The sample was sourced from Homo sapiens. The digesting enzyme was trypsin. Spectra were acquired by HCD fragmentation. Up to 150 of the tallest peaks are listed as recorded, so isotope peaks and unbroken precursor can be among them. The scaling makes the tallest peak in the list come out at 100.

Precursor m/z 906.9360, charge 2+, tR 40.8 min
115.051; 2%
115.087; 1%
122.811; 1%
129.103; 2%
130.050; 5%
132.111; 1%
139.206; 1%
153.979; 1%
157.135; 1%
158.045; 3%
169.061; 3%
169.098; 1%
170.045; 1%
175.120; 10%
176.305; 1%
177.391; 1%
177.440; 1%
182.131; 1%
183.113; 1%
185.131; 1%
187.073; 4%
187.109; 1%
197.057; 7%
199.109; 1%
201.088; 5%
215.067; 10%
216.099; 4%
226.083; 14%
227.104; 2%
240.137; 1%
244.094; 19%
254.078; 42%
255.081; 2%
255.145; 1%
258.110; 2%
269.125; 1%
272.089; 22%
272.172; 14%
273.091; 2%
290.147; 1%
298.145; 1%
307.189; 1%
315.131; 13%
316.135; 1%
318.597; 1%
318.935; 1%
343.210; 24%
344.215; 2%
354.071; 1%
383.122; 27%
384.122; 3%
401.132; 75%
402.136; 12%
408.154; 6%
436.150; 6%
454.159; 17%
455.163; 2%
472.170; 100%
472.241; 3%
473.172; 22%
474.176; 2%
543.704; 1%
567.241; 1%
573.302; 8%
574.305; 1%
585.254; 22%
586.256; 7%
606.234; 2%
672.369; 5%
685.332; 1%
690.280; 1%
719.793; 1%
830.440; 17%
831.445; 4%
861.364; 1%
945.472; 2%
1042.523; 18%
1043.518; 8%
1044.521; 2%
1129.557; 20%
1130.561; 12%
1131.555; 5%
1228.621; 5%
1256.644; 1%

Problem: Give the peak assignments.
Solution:
ion	m/z
y(1)	175.120
y(2)	272.172
y(3)	343.210
y(5)	573.302
y(6)	672.369
y(8)	830.440
y(9)	945.472
y(10)	1042.523
y(11)	1129.557
y(12)	1228.621
b(1)	158.045
b(2)	215.067
b(3)	272.089
b(4)	401.132
b(5)	472.170
b(6)	585.254
y(2)-NH3	255.145
b(2)-H2O	197.057
b(3)-H2O	254.078
b(4)-H2O	383.122
b(5)-H2O	454.159
b(6)-H2O	567.241
a(1)	130.050
a(2)	187.073
a(3)	244.094
int GG	115.051
int AL-CO	157.135
int AP	169.098
int AL	185.131
int VS	187.109
int EA	201.088
int GEA	258.110
int GGEA	315.131
b(3)-H2O isotope	255.081
b(3) isotope	273.091
int GGEA isotope	316.135
y(3) isotope	344.215
b(4)-H2O isotope	384.122
b(4) isotope	402.136
b(5)-H2O isotope	455.163
b(5) isotope	473.172
b(5) 2nd isotope	474.176
y(5) isotope	574.305
b(6) isotope	586.256
y(8) isotope	831.445
y(10) isotope	1043.518
y(10) 2nd isotope	1044.521
y(11) isotope	1130.561
y(11) 2nd isotope	1131.555

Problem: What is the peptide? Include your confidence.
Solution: (ac)-DGGEALVSPDGTVTEAPR - high

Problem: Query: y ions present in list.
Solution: y1, y2, y3, y5, y6, y8, y9, y10, y11 and y12.

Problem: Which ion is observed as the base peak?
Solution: The identity of the m/z 472.170 peak is b(5): the first 5 residues (DGGEA), charge 1+.